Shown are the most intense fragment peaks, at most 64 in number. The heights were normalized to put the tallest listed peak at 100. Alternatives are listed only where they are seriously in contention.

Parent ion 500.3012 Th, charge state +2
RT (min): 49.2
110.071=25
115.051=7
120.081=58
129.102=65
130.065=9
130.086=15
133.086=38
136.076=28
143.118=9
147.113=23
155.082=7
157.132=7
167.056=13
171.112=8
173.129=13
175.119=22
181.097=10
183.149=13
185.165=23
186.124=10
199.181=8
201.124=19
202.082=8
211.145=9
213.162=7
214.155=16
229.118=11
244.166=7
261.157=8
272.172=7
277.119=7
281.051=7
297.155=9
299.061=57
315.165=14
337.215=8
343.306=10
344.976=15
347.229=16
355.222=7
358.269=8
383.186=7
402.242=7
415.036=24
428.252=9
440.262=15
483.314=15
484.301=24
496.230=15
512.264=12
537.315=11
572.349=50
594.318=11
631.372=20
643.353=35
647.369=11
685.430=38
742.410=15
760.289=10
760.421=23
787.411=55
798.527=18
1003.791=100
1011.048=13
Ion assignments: y1 +R 175.119, y5 572.349, y6 +L 685.430, y7 +L 798.527, b2 +NS 202.082, b3 +L 315.165, b4 +L 428.252, b3-H2O 297.155
Best candidate: NSLLLNIGR [90%]
Modifications: none
Error: +0.6 ppm
Share of listed intensity explained: 14%
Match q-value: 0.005
Residues the ladder does not order: N1-S2, L5-G8

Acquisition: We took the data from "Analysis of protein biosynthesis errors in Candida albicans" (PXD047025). Material from Candida albicans was analysed. The study develops mass spectrometry and bioinformatics pipelines to detect low-level amino acid misincorporation across the Candida albicans proteome. It compares a wild-type strain with an engineered strain that misincorporates leucine at high levels at CUG codons. Each lysate was split into 8 gel fractions, and the fractions were reinjected using exclusion lists. Sample details: strain: T0; genotype: wild type; material: cells; medium: YPD; time: exponential phase (OD 1.0-1.5). Digest: trypsin. The instrument in this experiment was Q Exactive.